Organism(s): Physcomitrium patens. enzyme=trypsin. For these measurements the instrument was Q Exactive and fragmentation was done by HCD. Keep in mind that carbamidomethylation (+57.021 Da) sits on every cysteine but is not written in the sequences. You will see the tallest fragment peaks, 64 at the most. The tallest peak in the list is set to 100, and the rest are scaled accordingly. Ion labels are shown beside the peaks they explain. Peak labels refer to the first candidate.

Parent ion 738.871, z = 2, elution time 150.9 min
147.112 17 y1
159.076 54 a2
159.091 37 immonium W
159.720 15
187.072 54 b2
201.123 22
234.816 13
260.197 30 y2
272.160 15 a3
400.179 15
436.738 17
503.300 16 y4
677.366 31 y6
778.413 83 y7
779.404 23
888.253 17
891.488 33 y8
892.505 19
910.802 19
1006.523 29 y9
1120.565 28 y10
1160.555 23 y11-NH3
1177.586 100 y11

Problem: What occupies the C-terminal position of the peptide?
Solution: K (lysine).

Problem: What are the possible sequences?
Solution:
1. DALGNDITSSGWLK [99%]

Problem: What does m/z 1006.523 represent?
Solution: m/z 1006.523 represents y9, namely the last 9 residues (DITSSGWLK), charge 1+.